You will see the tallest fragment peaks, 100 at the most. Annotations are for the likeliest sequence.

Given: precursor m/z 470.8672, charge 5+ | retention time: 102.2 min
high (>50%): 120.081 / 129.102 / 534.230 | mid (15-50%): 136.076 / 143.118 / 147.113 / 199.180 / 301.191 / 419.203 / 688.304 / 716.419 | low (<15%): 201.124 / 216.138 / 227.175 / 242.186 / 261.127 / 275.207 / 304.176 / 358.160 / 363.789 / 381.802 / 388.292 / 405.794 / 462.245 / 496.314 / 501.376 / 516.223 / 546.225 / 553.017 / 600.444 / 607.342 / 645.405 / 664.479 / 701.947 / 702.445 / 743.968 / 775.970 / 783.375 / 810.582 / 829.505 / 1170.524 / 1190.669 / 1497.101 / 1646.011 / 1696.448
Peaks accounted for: y1 +K = 147.11 | y2 +K = 275.21 | y3 +L = 388.29 | y4 +L = 501.38 | y5 +V = 600.44 | y7 +PL = 810.58 | y7^2 = 405.79 | y11^2 = 645.41 | y12^2 +L = 701.95 | b2 +RF = 304.18 | b3 +D = 419.20 | b4 +D = 534.23 | b6 +PG = 688.30 | y1-H2O = 129.10 | b4-H2O = 516.22 | b7-H2O = 783.38 | int LL-CO = 199.18 | int LL = 227.18 | int LK = 242.19 | int LM(+15.99) = 261.13 | int PLVLLK = 664.48 | Imm-F = 120.08 | y12^2+i = 702.45
Leading candidate: RFDDPGLM(+15.99)LM(+15.99)GFKPLVLLKK
P(correct): 0.99
Competing matches: none
Precursor error: +1.8 ppm
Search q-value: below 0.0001
From protein: X-ray repair cross-complementing protein 6 (XRCC6, P12956)
Protein positions: 339-358
Order not shown by the fragments: R1-F2, P5-G6, L7-M8, M10-K13, P14-L15

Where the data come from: The specimen is from Homo sapiens. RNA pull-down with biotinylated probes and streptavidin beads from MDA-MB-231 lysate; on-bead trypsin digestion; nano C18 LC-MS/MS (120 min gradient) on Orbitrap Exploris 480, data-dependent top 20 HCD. Experimental condition: strain: MDA-MB-231; material: cell lysate; extract: RNA pull-down with biotinylated antisense probe, on-bead tryptic digest. Cleaved with trypsin. Run on Orbitrap Exploris 480, fragmented with HCD.